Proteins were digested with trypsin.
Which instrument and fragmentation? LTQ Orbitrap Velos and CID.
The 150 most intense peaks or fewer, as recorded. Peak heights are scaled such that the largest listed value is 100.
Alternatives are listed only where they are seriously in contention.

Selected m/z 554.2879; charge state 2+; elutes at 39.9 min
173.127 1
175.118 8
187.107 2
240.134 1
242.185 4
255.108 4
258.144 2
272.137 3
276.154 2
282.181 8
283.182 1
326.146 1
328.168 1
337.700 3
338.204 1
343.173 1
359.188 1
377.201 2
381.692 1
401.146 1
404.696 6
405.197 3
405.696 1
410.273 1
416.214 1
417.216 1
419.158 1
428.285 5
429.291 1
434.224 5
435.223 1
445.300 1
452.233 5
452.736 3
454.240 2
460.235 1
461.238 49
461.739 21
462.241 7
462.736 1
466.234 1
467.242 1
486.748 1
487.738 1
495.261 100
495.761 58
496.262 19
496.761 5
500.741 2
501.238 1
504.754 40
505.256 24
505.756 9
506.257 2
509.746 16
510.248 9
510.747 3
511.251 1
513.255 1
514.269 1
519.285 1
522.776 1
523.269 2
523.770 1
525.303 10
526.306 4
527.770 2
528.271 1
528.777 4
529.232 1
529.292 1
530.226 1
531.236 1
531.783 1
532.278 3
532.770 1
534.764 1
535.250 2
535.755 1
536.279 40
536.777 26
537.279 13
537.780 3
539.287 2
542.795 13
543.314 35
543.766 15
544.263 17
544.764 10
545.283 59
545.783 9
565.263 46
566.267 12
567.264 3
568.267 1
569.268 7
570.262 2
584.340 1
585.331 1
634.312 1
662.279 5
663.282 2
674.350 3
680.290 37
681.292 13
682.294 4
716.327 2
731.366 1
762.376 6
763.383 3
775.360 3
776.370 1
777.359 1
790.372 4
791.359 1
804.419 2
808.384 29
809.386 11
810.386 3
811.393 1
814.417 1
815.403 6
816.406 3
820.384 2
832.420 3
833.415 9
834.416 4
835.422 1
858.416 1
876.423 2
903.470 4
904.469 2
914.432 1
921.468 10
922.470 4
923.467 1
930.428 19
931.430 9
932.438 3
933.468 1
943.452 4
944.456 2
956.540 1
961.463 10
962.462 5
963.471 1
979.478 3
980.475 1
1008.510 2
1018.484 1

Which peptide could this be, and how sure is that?
- VSIKDMGTEK (99%)

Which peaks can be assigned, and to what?
b2 (187.11) | int IK (242.19) | y2-H2O (258.14) | y2 (276.15) | b3-H2O (282.18) | b3-H2O iso1 (283.18) | y3-H2O (359.19) | y3 (377.20) | y7 2+ (404.70) | y7 2+ iso1 (405.20) | y7 2+ iso2 (405.70) | b4-H2O (410.27) | y4-H2O (416.21) | int MGTE (419.16) | b4 (428.29) | b4 iso1 (429.29) | y4 (434.22) | y4 iso1 (435.22) | y8-H2O 2+ (452.23) | y8-H2O 2+ iso1 (452.74) | y8 2+ (461.24) | y8 2+ iso1 (461.74) | y8 2+ iso2 (462.24) | y9 2+ (504.75) | y9 2+ iso1 (505.26) | y9 2+ iso2 (505.76) | y9 2+ iso3 (506.26) | b5-H2O (525.30) | b5-H2O iso1 (526.31) | b5 (543.31) | parent-H2O 2+ (545.28) | parent-H2O 2+ iso1 (545.78) | y5 (565.26) | y5 iso1 (566.27) | y6-H2O (662.28) | y6-H2O iso1 (663.28) | b6 (674.35) | y6 (680.29) | y6 iso1 (681.29) | y6 iso2 (682.29) | b7 (731.37) | y7-H2O (790.37) | y7-NH3 (791.36) | y7 (808.38) | y7 iso1 (809.39) | y7 iso2 (810.39) | y7 iso3 (811.39) | b8-H2O (814.42) | b8 (832.42) | y8 (921.47) | y8 iso1 (922.47) | y8 iso2 (923.47) | a9 (933.47) | b9-H2O (943.45) | b9-H2O iso1 (944.46) | b9 (961.46) | b9 iso1 (962.46) | b9 iso2 (963.47)

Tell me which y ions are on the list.
y2, y3, y4, y5, y6, y7, y8 and y9.

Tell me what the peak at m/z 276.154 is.
m/z 276.154 is due to y2, that is, the last 2 residues (EK), charge 1+.

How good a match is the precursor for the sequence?
Referenced to the computed m/z of 554.2894, the error is -2.6 ppm.

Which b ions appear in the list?
b2, b4, b5, b6, b7, b8 and b9.